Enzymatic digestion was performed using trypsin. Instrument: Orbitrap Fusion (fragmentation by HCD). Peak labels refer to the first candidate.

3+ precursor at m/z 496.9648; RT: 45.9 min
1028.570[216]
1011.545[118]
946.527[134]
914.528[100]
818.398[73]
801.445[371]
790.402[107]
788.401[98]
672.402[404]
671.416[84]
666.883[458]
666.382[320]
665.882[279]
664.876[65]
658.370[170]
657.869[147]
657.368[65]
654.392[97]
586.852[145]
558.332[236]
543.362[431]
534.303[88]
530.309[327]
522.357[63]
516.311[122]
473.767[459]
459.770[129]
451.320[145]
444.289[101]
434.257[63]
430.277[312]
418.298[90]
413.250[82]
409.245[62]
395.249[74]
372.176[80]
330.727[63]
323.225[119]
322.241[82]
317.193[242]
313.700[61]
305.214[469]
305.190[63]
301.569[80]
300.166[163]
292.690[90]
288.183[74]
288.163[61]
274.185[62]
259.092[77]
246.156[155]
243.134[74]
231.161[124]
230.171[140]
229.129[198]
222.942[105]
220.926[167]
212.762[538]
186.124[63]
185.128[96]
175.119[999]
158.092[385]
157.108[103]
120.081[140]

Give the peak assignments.
157.108 y1-H2O+, 158.092 y1-NH3+, 175.119 y1+, 185.128 int(LA), 229.129 y2-NH3+, 231.161 b1++, 243.134 int(IE), 246.156 y2+, 259.092 int(EE), 288.183 b2++, 300.166 y3-NH3+, 305.214 whole tag, 317.193 y3+, 372.176 int(IEE), 409.245 b4++, 413.250 y4-NH3+, 430.277 y4+, 473.767 b5++, 530.309 b6++, 543.362 y5+, 558.332 b2-NH3+, 586.852 b7++, 654.392 y6-H2O+, 671.416 b3-NH3+, 672.402 y6+, 801.445 y7+, 914.528 y8+, 946.527 b5+, 1011.545 y9-NH3+, 1028.570 y9+

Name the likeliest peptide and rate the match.
1. [+304.2071]-RNIEEILAAR [0.99]

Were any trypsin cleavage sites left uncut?
1 (after R1).

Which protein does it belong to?
DNL-type zinc finger (Dnlz, D3ZWJ1), residues 199 to 208.